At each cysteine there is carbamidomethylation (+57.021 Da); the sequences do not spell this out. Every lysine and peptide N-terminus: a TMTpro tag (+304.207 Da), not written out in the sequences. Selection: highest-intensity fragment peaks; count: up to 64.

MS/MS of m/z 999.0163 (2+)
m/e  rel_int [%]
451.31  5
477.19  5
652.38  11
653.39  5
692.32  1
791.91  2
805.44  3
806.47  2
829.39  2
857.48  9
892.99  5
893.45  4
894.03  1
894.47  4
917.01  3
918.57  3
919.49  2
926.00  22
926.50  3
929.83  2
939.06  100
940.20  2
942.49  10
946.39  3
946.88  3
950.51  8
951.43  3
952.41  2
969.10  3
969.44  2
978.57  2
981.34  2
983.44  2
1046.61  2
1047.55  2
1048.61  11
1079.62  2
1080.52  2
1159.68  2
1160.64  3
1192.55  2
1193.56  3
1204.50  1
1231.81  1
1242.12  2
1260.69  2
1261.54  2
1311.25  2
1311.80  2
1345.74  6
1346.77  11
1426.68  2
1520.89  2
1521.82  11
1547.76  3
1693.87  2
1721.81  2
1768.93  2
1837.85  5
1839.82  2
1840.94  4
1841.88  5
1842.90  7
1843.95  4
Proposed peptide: GDGSALLQLADAYNER
Estimated confidence: fairly confident, 90%
PTMs: only the fixed ones | Molecular formula: C79[13C]7H138N22[15N]2O30 | Calculated mass: 1996.0186 Da | Intensity explained: 13%
Fragment annotation:
477.19  b2
652.38  y5
805.44  b6
806.47  b6 iso1
918.57  b7
919.49  b7 iso1
1046.61  b8
1047.55  b8 iso1
1079.62  y9
1080.52  y9 iso1
1159.68  b9
1345.74  b11
1520.89  y14
1693.87  b14

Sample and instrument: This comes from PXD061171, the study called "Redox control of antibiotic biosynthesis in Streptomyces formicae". Sample species: Streptomyces formicae. Conditions of this sample: material: whole-cell biomass; medium: SFM agar; time: 5 days growth. Protein digestion was performed with trypsin. Measured on Orbitrap Eclipse (CID). Low-resolution MS/MS; allow 0.5 m/z on fragment masses.